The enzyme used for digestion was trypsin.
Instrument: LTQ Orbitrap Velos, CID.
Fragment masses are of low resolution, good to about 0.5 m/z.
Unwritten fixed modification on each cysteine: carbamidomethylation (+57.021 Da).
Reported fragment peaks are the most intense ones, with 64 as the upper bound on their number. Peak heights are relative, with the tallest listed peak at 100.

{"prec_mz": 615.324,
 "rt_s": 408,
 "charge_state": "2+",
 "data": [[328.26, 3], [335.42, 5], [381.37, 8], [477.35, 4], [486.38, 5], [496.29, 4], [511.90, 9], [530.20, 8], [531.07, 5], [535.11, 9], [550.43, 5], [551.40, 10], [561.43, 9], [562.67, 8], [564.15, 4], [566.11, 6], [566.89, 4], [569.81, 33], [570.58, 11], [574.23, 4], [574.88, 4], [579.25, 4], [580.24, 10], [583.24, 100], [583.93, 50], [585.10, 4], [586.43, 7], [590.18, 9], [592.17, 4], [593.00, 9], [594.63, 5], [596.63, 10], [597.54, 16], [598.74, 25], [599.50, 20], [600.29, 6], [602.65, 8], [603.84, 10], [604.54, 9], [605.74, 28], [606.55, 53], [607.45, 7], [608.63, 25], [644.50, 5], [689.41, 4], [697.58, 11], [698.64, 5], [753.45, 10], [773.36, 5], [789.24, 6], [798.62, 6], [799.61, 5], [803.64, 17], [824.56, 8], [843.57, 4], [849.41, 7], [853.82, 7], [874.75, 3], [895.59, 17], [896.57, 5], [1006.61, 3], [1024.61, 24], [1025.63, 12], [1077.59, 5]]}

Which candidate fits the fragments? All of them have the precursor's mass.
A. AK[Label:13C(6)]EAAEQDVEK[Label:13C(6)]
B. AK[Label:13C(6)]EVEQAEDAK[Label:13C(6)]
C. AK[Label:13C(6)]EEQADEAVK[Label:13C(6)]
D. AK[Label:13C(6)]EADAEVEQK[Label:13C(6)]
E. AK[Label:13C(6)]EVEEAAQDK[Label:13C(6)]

A, AK[Label:13C(6)]EAAEQDVEK[Label:13C(6)]. Match counts for b and y ions: 12 for A, 7 for B, 7 for C, 7 for D and 5 for E.

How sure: 99%
Fragment assignments: prec-H2O^2 606.55, y9 1024.61, y8 895.59, y9 isotope 1025.63, y10^2 580.24, y6 753.45, y7 824.56, y3 381.37, b8 849.41, b3 335.42, b10 1077.59, y8 isotope 896.57, b5 477.35, y4 496.29, y9-H2O 1006.61